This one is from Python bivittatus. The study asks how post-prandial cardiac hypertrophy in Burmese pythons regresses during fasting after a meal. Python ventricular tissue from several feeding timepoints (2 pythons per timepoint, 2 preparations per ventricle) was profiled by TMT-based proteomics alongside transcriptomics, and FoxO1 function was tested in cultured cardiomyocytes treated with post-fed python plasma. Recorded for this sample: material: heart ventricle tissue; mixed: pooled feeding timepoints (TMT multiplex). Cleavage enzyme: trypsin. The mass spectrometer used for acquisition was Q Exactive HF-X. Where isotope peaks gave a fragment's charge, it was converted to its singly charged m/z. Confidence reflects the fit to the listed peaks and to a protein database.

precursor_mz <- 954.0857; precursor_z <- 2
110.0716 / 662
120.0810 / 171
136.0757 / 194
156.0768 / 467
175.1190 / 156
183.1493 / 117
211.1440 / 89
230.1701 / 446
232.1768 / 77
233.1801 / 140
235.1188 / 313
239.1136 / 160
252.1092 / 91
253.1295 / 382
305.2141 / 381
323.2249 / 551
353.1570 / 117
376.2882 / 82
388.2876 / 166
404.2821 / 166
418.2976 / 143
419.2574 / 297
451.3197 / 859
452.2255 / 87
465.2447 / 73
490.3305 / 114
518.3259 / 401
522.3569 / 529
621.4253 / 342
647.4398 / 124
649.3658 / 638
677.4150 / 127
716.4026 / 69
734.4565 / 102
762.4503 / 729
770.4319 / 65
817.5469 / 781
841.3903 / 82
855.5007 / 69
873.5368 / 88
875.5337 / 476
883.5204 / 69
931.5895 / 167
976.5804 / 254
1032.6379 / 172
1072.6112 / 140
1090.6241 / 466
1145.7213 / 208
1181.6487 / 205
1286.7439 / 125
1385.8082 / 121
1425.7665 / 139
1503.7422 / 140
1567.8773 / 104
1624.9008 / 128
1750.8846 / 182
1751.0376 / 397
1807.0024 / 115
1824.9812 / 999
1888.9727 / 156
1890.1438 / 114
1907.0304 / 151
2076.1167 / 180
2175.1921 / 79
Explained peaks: 451.3197 (y1); 522.3569 (y2); 621.4253 (y3); 817.5469 (y5); 931.5895 (y6); 1032.6379 (y7); 1145.7213 (y8); 419.2574 (b1); 518.3259 (b2); 649.3658 (b3); 762.4503 (b4); 875.5337 (b5); 976.5804 (b6); 1090.6241 (b7); 1286.7439 (b9); 1385.8082 (b10); 1072.6112 (b7-H2O); 490.3305 (a2); 734.4565 (a4); 305.2141 (intact tag)
Best match: [TMTpro]-NVMILTNPVVAK[TMTpro] [secure, 99%]
PTMs: a TMTpro tag on the N-terminus and a TMTpro tag on K12 | Elemental formula: C74[13C]14H153N17[15N]4O22S | Precursor error: -0.1 ppm | Share of listed intensity explained: 46% | From protein: Testin (TES, A0A9F2R0M0) | Location: 90-101 | Organism: Python bivittatus | Precursor neutral mass: 1906.157 Da